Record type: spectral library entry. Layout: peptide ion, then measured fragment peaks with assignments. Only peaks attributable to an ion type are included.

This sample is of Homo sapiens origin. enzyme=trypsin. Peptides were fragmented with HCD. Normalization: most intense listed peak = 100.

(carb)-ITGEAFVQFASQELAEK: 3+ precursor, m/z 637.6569
129.102 [100][a1]  1022.513 [30][y9]  120.081 [29][imm F]  804.408 [27][y7]  875.448 [24][y8]
157.097 [23][b1]  288.118 [18][internal-TGE]  258.109 [17][internal-QE]  347.191 [17][y3]  1150.574 [16][y10]
258.145 [16][b2]  359.154 [14][internal-TGEA]  147.113 [13][y1]  497.234 [12][b5-H2O]  191.117 [11][internal-AF-CO]
589.315 [10][y5]  1133.541 [9][y10-NH3]  345.140 [9][internal-SQE]  460.275 [8][y4]  219.112 [8][internal-AF]
444.208 [8][b4]  276.154 [8][y2]  644.301 [8][b6-H2O]  228.134 [7][internal-VQ]  187.071 [7][internal-GE]
276.133 [7][internal-QF]  717.373 [6][y6]  515.244 [6][b5]  130.086 [6][y1-NH3]  405.175 [6][internal-GEAF]
662.315 [6][b6]  297.155 [6][b3-H2O]  426.197 [5][b4-H2O]  248.139 [5][internal-QF-CO]
Match probability: 0.99

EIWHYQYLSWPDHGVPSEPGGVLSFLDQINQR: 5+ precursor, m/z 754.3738
773.392 [100][y6]  417.221 [77][y3]  658.364 [62][y5]  120.081 [57][imm F]  530.306 [48][y4]
886.475 [46][y7]  1120.577 [35][y9]  956.446 [34][b15++]  1113.011 [27][b18++]  212.103 [26][internal-PGG]
1104.508 [26][b18-H2O++ isotope]  311.172 [24][internal-PGGV]  159.092 [22][imm W]  1033.544 [22][y8]  947.441 [19][b15-H2O++]
641.340 [19][y5-NH3]  506.237 [16][internal-PDHGV]  1104.006 [16][b18-H2O++]  424.256 [15][internal-PGGVL]  1020.460 [15][b7]
136.076 [15][imm Y]  1218.566 [15][b21++]  175.119 [14][y1]  756.366 [14][y6-NH3]  772.418 [14][y14++]
303.178 [13][y2]  857.396 [12][b6]  839.384 [12][b6-H2O]  1233.663 [11][y10]  1002.449 [11][b7-H2O]
296.124 [10][internal-PSE-H2O]  511.292 [10][internal-PGGVLS]  215.140 [10][a2]  906.914 [10][b14++]  155.082 [10][internal-PG]
400.194 [10][y3-NH3]  314.135 [10][internal-PSE]  729.340 [10][b5]  244.093 [9][internal-DQ]  566.273 [9][b4]
207.113 [9][internal-SF-CO]  525.231 [9][internal-PSEPGG]  1202.566 [8][b9-H2O]  235.108 [8][internal-SF]  1133.544 [8][b8]
898.408 [8][b14-NH3++]  1039.484 [7][b17-H2O++]  897.909 [6][b14-H2O++]  1209.561 [6][b21-H2O++]  110.072 [6][imm H]
801.356 [6][b12-NH3++]
Match probability: 0.99